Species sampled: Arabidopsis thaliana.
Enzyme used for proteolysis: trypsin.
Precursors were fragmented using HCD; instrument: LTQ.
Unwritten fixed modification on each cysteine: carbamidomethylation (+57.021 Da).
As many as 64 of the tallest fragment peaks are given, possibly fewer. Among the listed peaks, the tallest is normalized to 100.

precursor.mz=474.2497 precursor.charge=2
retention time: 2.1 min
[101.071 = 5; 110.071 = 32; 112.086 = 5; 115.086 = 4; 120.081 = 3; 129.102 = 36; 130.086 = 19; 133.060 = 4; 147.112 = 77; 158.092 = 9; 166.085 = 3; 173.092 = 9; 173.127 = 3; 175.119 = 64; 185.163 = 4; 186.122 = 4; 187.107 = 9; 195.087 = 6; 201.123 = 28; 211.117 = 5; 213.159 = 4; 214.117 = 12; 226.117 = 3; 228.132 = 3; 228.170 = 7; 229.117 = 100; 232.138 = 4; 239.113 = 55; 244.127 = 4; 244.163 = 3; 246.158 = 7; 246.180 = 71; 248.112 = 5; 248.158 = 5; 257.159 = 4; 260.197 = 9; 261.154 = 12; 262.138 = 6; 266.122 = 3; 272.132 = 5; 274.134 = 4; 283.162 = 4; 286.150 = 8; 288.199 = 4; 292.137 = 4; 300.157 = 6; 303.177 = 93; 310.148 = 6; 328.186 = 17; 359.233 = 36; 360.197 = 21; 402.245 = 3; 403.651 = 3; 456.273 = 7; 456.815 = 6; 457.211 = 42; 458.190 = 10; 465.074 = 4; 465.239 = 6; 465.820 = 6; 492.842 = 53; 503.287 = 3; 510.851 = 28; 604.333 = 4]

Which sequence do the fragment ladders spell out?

The precursor m/z of 474.2497 at charge 2+ translates to a neutral mass of 946.485 Da.

y ions, from the C-terminus, starting at water plus a proton (19.018):
y1 175.119: +156.101 = R
y2 303.177: +128.058 = Q
y3 402.245: +99.068 = V
y4 503.287: +101.042 = T
y5 604.333: +101.046 = T
End of the y ladder to MH+: 343.16 = an open gap

Partial sequence: [gap 343.16]TTVQR.

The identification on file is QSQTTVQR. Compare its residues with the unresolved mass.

343.16: QSQ, 343.149 by calculation
The peptide's calculated mass is 946.483 Da.

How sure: confident, 98%
Fragment ions: 101.071 [a1+], 112.086 [imm(R-NH3)], 158.092 [y1-NH3+], 175.119 [y1+], 286.150 [y2-NH3+], 303.177 [y2+], 402.245 [y3+], 465.239 [parent-H2O++], 503.287 [y4+], 604.333 [y5+]